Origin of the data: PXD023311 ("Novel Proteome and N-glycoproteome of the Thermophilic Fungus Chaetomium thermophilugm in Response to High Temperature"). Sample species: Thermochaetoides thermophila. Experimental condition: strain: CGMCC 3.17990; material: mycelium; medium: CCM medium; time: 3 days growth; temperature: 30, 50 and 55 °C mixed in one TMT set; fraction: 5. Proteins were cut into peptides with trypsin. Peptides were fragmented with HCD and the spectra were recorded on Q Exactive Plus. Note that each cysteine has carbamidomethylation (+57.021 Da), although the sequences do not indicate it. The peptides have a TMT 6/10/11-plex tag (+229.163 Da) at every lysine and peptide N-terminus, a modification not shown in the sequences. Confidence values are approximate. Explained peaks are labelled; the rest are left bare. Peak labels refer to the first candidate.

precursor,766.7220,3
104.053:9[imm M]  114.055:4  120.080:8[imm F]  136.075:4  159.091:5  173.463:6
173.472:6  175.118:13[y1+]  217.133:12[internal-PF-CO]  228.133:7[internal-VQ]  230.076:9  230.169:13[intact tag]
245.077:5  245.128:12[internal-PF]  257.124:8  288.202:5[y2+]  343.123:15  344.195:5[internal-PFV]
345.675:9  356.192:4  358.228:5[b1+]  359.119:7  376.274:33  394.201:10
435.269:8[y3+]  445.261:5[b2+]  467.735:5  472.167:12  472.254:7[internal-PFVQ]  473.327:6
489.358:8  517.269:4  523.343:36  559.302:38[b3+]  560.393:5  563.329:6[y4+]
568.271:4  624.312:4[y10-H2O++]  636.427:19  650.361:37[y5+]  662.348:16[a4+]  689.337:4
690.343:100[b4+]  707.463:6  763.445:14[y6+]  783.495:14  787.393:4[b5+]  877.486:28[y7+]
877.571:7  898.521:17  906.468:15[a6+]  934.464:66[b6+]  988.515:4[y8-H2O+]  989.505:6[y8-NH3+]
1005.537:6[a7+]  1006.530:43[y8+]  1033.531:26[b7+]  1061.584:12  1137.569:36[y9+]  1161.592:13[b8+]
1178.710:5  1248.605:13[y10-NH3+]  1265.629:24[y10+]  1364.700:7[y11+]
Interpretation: QSNMPFVQMENISQFLR
Match confidence: very high, 99%
Molecular formula: C98[13C]4H161N26[15N]O29S2
Precursor mass error: -2.5 ppm
Share of listed intensity explained: 68%
Bonds covered: 16 of 16
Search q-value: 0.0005
Species: Chaetomium thermophilum